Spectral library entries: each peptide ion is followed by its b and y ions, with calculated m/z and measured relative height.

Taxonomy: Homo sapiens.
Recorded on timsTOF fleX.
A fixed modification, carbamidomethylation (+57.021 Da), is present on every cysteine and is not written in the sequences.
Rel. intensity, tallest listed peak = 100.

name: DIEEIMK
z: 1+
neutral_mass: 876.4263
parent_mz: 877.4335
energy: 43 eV
ms2:
  - {mz: 278.1533, intensity: 8, label: "y2"}
  - {mz: 358.1609, intensity: 100, label: "b3"}
  - {mz: 391.2374, intensity: 23, label: "y3"}
  - {mz: 487.2035, intensity: 37, label: "b4"}
  - {mz: 520.2800, intensity: 64, label: "y4"}
  - {mz: 600.2875, intensity: 64, label: "b5"}
  - {mz: 649.3225, intensity: 88, label: "y5"}
  - {mz: 731.3280, intensity: 9, label: "b6"}
  - {mz: 762.4066, intensity: 48, label: "y6"}

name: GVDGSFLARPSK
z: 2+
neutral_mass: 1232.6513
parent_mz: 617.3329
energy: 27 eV
ms2:
  - {mz: 416.1776, intensity: 52, label: "b5"}
  - {mz: 487.2987, intensity: 59, label: "y4"}
  - {mz: 558.3358, intensity: 70, label: "y5"}
  - {mz: 563.2460, intensity: 100, label: "b6"}
  - {mz: 671.4199, intensity: 67, label: "y6"}
  - {mz: 818.4883, intensity: 56, label: "y7"}
  - {mz: 903.4683, intensity: 60, label: "b9"}
  - {mz: 905.5203, intensity: 61, label: "y8"}
  - {mz: 962.5418, intensity: 27, label: "y9"}
  - {mz: 1077.5687, intensity: 38, label: "y10"}

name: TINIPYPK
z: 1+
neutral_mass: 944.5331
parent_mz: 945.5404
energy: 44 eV
ms2:
  - {mz: 244.1656, intensity: 32, label: "y2"}
  - {mz: 442.2660, intensity: 18, label: "b4"}
  - {mz: 504.2816, intensity: 100, label: "y4"}
  - {mz: 539.3188, intensity: 13, label: "b5"}
  - {mz: 702.3821, intensity: 30, label: "b6"}

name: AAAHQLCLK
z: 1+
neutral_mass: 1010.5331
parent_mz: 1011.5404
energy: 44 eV
ms2:
  - {mz: 351.1775, intensity: 83, label: "b4"}
  - {mz: 479.2361, intensity: 76, label: "b5"}
  - {mz: 592.3202, intensity: 84, label: "b6"}
  - {mz: 661.3702, intensity: 67, label: "y5"}
  - {mz: 752.3508, intensity: 100, label: "b7"}
  - {mz: 798.4291, intensity: 100, label: "y6"}
  - {mz: 865.4349, intensity: 38, label: "b8"}

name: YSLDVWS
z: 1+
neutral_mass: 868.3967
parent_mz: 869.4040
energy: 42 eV
ms2:
  - {mz: 251.1026, intensity: 42, label: "b2"}
  - {mz: 364.1867, intensity: 38, label: "b3"}
  - {mz: 479.2137, intensity: 100, label: "b4"}
  - {mz: 578.2820, intensity: 62, label: "b5"}
  - {mz: 706.3406, intensity: 30, label: "y6"}
  - {mz: 764.3614, intensity: 46, label: "b6"}

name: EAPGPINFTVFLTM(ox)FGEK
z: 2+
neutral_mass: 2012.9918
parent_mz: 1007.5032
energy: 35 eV
ms2:
  - {mz: 480.2453, intensity: 100, label: "y4"}
  - {mz: 728.3284, intensity: 82, label: "y6"}
  - {mz: 826.4094, intensity: 73, label: "b8"}
  - {mz: 841.4124, intensity: 95, label: "y7"}
  - {mz: 927.4570, intensity: 51, label: "b9"}

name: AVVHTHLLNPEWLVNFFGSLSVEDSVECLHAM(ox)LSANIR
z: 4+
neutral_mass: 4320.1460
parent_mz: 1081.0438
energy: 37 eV
ms2:
  - {mz: 508.2878, intensity: 23, label: "b5"}
  - {mz: 1080.5248, intensity: 56, label: "y19++"}
  - {mz: 1081.5627, intensity: 100, label: "b19++"}
  - {mz: 1082.6106, intensity: 43, label: "b10"}
  - {mz: 1397.7324, intensity: 28, label: "b12"}

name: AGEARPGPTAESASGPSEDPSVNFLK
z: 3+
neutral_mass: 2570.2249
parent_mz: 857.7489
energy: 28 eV
ms2:
  - {mz: 485.2467, intensity: 20, label: "b5"}
  - {mz: 519.2542, intensity: 99, label: "b11++"}
  - {mz: 521.3082, intensity: 65, label: "y4"}
  - {mz: 598.2888, intensity: 99, label: "b13++"}
  - {mz: 616.8115, intensity: 81, label: "y11++"}
  - {mz: 641.8047, intensity: 100, label: "b14++"}
  - {mz: 645.3223, intensity: 51, label: "y12++"}
  - {mz: 670.3155, intensity: 49, label: "b15++"}
  - {mz: 688.8383, intensity: 50, label: "y13++"}
  - {mz: 762.3578, intensity: 42, label: "b17++"}
  - {mz: 767.8728, intensity: 32, label: "y15++"}
  - {mz: 804.4614, intensity: 74, label: "y7"}
  - {mz: 826.8792, intensity: 58, label: "b18++"}
  - {mz: 884.3926, intensity: 44, label: "b19++"}
  - {mz: 908.4584, intensity: 51, label: "b10"}
  - {mz: 919.4883, intensity: 52, label: "y8"}
  - {mz: 966.9629, intensity: 49, label: "y19++"}
  - {mz: 1025.9692, intensity: 56, label: "b22++"}
  - {mz: 1037.5011, intensity: 52, label: "b11"}
  - {mz: 1048.5310, intensity: 45, label: "y9"}
  - {mz: 1124.5331, intensity: 52, label: "b12"}
  - {mz: 1135.5630, intensity: 32, label: "y10"}
  - {mz: 1156.5249, intensity: 67, label: "b24++"}
  - {mz: 1232.6157, intensity: 30, label: "y11"}
  - {mz: 1282.6022, intensity: 25, label: "b14"}
  - {mz: 1289.6372, intensity: 17, label: "y12"}
  - {mz: 1339.6237, intensity: 32, label: "b15"}

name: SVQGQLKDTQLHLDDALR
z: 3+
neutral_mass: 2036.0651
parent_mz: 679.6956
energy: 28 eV
ms2:
  - {mz: 315.1663, intensity: 40, label: "b3"}
  - {mz: 359.2401, intensity: 47, label: "y3"}
  - {mz: 474.2671, intensity: 44, label: "y4"}
  - {mz: 589.2940, intensity: 46, label: "y5"}
  - {mz: 591.3173, intensity: 46, label: "y10++"}
  - {mz: 613.3304, intensity: 42, label: "b6"}
  - {mz: 648.8307, intensity: 35, label: "y11++"}
  - {mz: 668.3544, intensity: 43, label: "b12++"}
  - {mz: 702.3781, intensity: 47, label: "y6"}
  - {mz: 712.8782, intensity: 60, label: "y12++"}
  - {mz: 724.8964, intensity: 100, label: "b13++"}
  - {mz: 769.4203, intensity: 42, label: "y13++"}
  - {mz: 839.4370, intensity: 22, label: "y7"}
  - {mz: 839.9234, intensity: 50, label: "b15++"}
  - {mz: 856.4523, intensity: 24, label: "b8"}
  - {mz: 861.9603, intensity: 45, label: "y15++"}
  - {mz: 925.9896, intensity: 71, label: "y16++"}
  - {mz: 952.5211, intensity: 50, label: "y8"}
  - {mz: 957.5000, intensity: 46, label: "b9"}
  - {mz: 975.5238, intensity: 35, label: "y17++"}
  - {mz: 1181.6273, intensity: 19, label: "y10"}
  - {mz: 1198.6426, intensity: 46, label: "b11"}

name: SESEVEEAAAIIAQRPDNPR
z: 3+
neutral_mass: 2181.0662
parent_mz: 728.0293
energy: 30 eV
ms2:
  - {mz: 217.0819, intensity: 21, label: "b2"}
  - {mz: 304.1139, intensity: 24, label: "b3"}
  - {mz: 386.2146, intensity: 39, label: "y3"}
  - {mz: 433.1565, intensity: 30, label: "b4"}
  - {mz: 477.2492, intensity: 34, label: "y8++"}
  - {mz: 532.2249, intensity: 49, label: "b5"}
  - {mz: 590.3333, intensity: 34, label: "y10++"}
  - {mz: 625.8518, intensity: 41, label: "y11++"}
  - {mz: 661.2675, intensity: 11, label: "b6"}
  - {mz: 661.3704, intensity: 35, label: "y12++"}
  - {mz: 696.8890, intensity: 36, label: "y13++"}
  - {mz: 761.4102, intensity: 76, label: "y14++"}
  - {mz: 790.3101, intensity: 38, label: "b7"}
  - {mz: 825.9315, intensity: 73, label: "y15++"}
  - {mz: 861.3472, intensity: 34, label: "b8"}
  - {mz: 875.4658, intensity: 100, label: "y16++"}
  - {mz: 932.3843, intensity: 21, label: "b9"}
  - {mz: 939.9871, intensity: 33, label: "y17++"}
  - {mz: 983.5031, intensity: 78, label: "y18++"}
  - {mz: 1003.4214, intensity: 19, label: "b10"}
  - {mz: 1179.6593, intensity: 11, label: "y10"}

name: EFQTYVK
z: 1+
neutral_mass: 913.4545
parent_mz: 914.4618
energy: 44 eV
ms2:
  - {mz: 405.1768, intensity: 68, label: "b3"}
  - {mz: 409.2445, intensity: 73, label: "y3"}
  - {mz: 506.2245, intensity: 100, label: "b4"}
  - {mz: 510.2922, intensity: 44, label: "y4"}
  - {mz: 638.3508, intensity: 74, label: "y5"}
  - {mz: 669.2878, intensity: 73, label: "b5"}
  - {mz: 768.3563, intensity: 70, label: "b6"}
  - {mz: 785.4192, intensity: 38, label: "y6"}

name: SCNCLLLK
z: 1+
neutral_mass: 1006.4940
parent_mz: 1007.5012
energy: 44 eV
ms2:
  - {mz: 248.0699, intensity: 82, label: "b2"}
  - {mz: 373.2809, intensity: 91, label: "y3"}
  - {mz: 522.1436, intensity: 100, label: "b4"}
  - {mz: 635.2276, intensity: 13, label: "b5"}
  - {mz: 646.3956, intensity: 86, label: "y5"}
  - {mz: 748.3116, intensity: 57, label: "b6"}
  - {mz: 861.3958, intensity: 70, label: "b7"}

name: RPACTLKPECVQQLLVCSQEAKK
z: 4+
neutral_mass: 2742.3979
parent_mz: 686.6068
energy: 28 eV
ms2:
  - {mz: 586.2766, intensity: 24, label: "b5"}
  - {mz: 607.2944, intensity: 55, label: "b10++"}
  - {mz: 690.3781, intensity: 36, label: "y6"}
  - {mz: 699.3607, intensity: 77, label: "b6"}
  - {mz: 720.8580, intensity: 56, label: "b12++"}
  - {mz: 850.4088, intensity: 100, label: "y7"}
  - {mz: 897.9713, intensity: 73, label: "b15++"}
  - {mz: 949.4772, intensity: 24, label: "y8"}
  - {mz: 958.9821, intensity: 73, label: "y16++"}
  - {mz: 1062.5612, intensity: 37, label: "y9"}
  - {mz: 1312.6500, intensity: 39, label: "b11"}

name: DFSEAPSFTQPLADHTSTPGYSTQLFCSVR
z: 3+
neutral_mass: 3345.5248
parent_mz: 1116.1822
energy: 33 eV
ms2:
  - {mz: 479.1772, intensity: 39, label: "b4"}
  - {mz: 550.2144, intensity: 16, label: "b5"}
  - {mz: 707.8428, intensity: 48, label: "y12++"}
  - {mz: 909.4611, intensity: 38, label: "y7"}
  - {mz: 966.9341, intensity: 66, label: "b18++"}
  - {mz: 1010.5088, intensity: 100, label: "y8"}
  - {mz: 1125.5029, intensity: 15, label: "b21++"}
  - {mz: 1399.1661, intensity: 43, label: "y25++"}